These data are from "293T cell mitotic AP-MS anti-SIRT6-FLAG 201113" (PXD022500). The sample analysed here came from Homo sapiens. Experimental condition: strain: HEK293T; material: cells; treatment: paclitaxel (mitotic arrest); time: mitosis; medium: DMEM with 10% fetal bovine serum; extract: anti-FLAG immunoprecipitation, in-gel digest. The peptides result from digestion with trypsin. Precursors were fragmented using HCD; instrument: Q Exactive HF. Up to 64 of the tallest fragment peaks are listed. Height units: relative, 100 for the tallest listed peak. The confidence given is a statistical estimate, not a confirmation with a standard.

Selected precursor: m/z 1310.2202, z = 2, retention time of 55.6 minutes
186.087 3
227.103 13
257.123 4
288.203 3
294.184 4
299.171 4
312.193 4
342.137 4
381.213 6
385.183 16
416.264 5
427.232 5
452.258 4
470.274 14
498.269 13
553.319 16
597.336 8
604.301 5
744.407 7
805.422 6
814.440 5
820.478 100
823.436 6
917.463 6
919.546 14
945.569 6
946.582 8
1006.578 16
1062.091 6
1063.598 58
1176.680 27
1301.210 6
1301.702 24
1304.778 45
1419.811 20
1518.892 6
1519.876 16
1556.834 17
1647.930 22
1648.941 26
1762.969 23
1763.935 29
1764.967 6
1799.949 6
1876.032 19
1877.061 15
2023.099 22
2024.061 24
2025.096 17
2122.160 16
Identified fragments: {"y2 +LR": 288.203, "y3 +Q": 416.264, "y4 +H": 553.319, "y7 +PGI": 820.478, "y8 +V": 919.546, "y9 +S": 1006.578, "y10 +G": 1063.598, "y11 +I": 1176.680, "y12 +K": 1304.778, "y13 +D": 1419.811, "y14 +V": 1518.892, "y15 +E": 1647.930, "y16 +D": 1762.969, "y17 +L": 1876.032, "y18 +F": 2023.099, "y19 +V": 2122.160, "b4": 385.183, "b5 +I": 498.269, "b6 +V": 597.336, "b7 +F": 744.407, "b14": 1556.834, "b17 +GSV": 1799.949, "a5": 470.274, "prec-H2O++": 1301.210, "prec-NH3++": 1301.702, "int QG": 186.087, "int QQ": 257.123, "int QGI": 299.171, "int QQGI": 427.232, "y15 isotope": 1648.941}
Proposed sequence: AQQGIVFLDEVDKIGSVPGIHQLR
Confidence in the match: secure
Mods: none; Formula: C117H191N33O35; Calculated monoisotopic mass: 2618.4180 Da; Share of listed intensity explained: 75%; Backbone bonds with an ion: 17 of 23; Source protein: ATP-dependent clpX-like chaperone, mitochondrial (CLPX, O76031); Location: 350-373; Neutral mass: 2618.426 Da; Order not shown by the fragments: A1-G4, P18-I20, L23-R24